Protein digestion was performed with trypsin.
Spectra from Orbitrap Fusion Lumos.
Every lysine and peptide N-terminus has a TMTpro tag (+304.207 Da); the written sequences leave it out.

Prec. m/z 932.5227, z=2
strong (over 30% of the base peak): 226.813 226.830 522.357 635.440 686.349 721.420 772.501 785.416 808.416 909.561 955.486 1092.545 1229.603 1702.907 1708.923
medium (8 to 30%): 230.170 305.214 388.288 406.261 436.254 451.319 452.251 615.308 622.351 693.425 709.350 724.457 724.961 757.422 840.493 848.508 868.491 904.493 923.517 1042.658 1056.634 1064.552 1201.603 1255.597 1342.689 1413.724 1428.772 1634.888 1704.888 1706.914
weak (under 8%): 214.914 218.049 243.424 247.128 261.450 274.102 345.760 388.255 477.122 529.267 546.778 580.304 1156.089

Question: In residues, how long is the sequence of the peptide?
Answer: Length: 11 residues.

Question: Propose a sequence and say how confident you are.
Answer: MGSEVFHHLAK
Confidence: 99%
Not ruled out: none in contention

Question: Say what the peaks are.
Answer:
ion	m/z
y1 +K	451.319
y2 +A	522.357
y3 +L	635.440
y4 +H	772.501
y5 +H	909.561
y6 +F	1056.634
y10	1428.772
b1 +M	436.254
b3 +GS	580.304
b4 +E	709.350
b5 +V	808.416
b6 +F	955.486
b7 +H	1092.545
b7^2+	546.778
b8 +H	1229.603
b8^2+	615.308
b9 +L	1342.689
b10 +A	1413.724
a7	1064.552
a8	1201.603
precursor-H2O^2+	923.517
internal-GSE	274.102
whole tag	305.214

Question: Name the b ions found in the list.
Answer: b1, b3, b4, b5, b6, b7, b8, b9 and b10.

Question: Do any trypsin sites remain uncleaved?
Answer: None.

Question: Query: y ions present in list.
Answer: y1, y2, y3, y4, y5, y6 and y10.